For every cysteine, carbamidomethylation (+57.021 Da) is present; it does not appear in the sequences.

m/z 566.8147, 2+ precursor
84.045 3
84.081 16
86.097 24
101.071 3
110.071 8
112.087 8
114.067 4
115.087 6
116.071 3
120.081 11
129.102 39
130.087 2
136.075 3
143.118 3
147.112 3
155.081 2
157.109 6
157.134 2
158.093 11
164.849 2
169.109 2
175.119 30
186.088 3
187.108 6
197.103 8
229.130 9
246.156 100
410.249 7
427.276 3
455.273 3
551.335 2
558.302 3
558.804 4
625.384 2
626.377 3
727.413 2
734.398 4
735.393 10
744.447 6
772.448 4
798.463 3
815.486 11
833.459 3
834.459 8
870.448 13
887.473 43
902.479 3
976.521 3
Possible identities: {"RGQILGFDAR": "99%"}
PTMs: none
Elemental formula: C49H81N17O14
Order not shown by the fragments: G2-I4, L5-G6
Assigned peaks: 175.119 (y1), 246.156 (y2), 976.521 (y9), 455.273 (b4), 625.384 (b6), 772.448 (b7), 887.473 (b8), 157.109 (y1-H2O), 158.093 (y1-NH3), 229.130 (y2-NH3), 902.479 (y8-NH3), 197.103 (b2-NH3), 551.335 (b5-NH3), 870.448 (b8-NH3), 427.276 (a4), 744.447 (a7), 558.302 (precursor-NH3(2+)), 186.088 (GQ internal), 84.045 (immonium Q-NH3), 86.097 (immonium L/I), 101.071 (immonium Q), 112.087 (immonium R-NH3), 120.081 (immonium F), 558.804 (precursor-NH3(2+) iso1)

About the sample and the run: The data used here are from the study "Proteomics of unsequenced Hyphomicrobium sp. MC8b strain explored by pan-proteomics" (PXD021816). Sample from Hyphomicrobium sp. MC8b. Experimental condition: strain: MC8b; material: cells; medium: mineral minimal medium; time: exponential phase; genome: PRJEB40967. Cleaved with trypsin. Instrument = Q Exactive HF.